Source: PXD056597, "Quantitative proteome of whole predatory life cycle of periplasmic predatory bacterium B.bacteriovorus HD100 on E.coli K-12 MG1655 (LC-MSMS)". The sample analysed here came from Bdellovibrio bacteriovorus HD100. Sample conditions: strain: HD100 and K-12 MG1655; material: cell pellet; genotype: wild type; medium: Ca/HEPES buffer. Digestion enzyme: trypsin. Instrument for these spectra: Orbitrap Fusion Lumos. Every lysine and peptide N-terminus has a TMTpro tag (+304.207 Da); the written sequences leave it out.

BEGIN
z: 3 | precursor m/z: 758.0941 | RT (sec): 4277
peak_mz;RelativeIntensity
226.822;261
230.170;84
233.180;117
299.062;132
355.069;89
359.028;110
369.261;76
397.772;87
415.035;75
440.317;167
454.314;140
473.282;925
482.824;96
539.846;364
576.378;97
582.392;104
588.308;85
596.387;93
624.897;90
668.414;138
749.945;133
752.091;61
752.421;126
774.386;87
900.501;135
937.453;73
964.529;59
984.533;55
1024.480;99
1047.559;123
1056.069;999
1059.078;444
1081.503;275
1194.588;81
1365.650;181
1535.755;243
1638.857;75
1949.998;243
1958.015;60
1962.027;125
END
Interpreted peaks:
369.26: b1^2+
397.77: b2^2+
454.31: b3^2+
473.28: y5
482.82: b4^2+
539.85: b5^2+
588.31: y6
596.39: b6^2+
624.90: b7^2+
668.41: b8^2+
749.95: b9^2+
752.09: parent-18^3+
752.42: parent-17^3+
774.39: y7
900.50: b11^2+
937.45: y8
964.53: b13^2+
1024.48: y9
1081.50: y10
1194.59: y11
1365.65: y13
1535.76: y15
Proposed peptide: KGIGNIGSYWDGAVAR 99%
Mods: only the fixed ones | Error: -0.7 ppm | Bonds covered: 12 of 15 | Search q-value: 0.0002 | Protein: Uncharacterized protein (Bd1160, Q6MNS7) | Protein's organism: Bdellovibrio bacteriovorus | Order not shown by the fragments: G12-A13, V14-R16